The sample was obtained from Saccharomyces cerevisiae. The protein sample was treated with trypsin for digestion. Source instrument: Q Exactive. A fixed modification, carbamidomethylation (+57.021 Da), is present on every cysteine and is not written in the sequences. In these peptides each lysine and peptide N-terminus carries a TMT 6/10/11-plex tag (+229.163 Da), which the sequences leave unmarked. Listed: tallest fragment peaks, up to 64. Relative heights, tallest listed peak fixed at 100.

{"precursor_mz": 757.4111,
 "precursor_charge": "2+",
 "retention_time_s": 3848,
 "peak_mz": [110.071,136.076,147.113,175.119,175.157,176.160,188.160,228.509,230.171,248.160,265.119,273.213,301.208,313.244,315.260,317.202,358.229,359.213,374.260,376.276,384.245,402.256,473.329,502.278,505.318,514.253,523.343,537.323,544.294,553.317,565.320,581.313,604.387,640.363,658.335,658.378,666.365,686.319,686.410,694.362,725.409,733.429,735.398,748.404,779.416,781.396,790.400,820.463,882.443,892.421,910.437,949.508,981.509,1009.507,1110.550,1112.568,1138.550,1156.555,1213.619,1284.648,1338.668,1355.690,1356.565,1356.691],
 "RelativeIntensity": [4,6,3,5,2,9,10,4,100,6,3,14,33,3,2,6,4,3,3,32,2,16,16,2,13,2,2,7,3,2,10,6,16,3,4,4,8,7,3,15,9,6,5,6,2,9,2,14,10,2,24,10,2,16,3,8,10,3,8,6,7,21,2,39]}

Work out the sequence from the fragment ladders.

Precursor: m/z 757.4111; charge: 2+; neutral mass: 1512.808 Da.

Series: y; read from: C-terminus; start: water plus a proton (19.018):
y1 376.276: +357.258 = K(+229.16)
y2 505.318: +129.042 = E
y3 604.387: +99.069 = V
y4 733.429: +129.042 = E
y5 820.463: +87.034 = S
y6 949.508: +129.045 = E
y7 1112.568: +163.060 = Y
y8 1213.619: +101.051 = T
Interval from the last y ion to the full peptide (MH+): 300.20 = A with the terminal +229.16

We read the b series from the N-terminus, starting from a proton (1.007):
b1 301.208: +300.201 = A with the terminal +229.16
b2 402.256: +101.048 = T
b3 565.320: +163.064 = Y
b4 694.362: +129.042 = E
b5 781.396: +87.034 = S
b6 910.437: +129.041 = E
b7 1009.507: +99.070 = V
b8 1138.550: +129.043 = E
Gap from the last b ion to MH+ - H2O: 357.25 = K(+229.16)

With a calculated mass of 1512.808 Da, ATYESEVEK is the matched peptide.

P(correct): 99%
Fragment ions: 376.276 is y(1), 505.318 is y(2), 604.387 is y(3), 733.429 is y(4), 820.463 is y(5), 949.508 is y(6), 1112.568 is y(7), 1213.619 is y(8), 301.208 is b(1), 402.256 is b(2), 565.320 is b(3), 694.362 is b(4), 781.396 is b(5), 910.437 is b(6), 1009.507 is b(7), 1138.550 is b(8), 384.245 is b(2)-H2O, 892.421 is b(6)-H2O, 273.213 is a(1), 374.260 is a(2), 537.323 is a(3), 666.365 is a(4), 882.443 is a(6), 981.509 is a(7), 1110.550 is a(8), 748.404 is precursor-H2O(2+), 265.119 is internal TY, 136.076 is imm Y, 230.171 is cleaved tag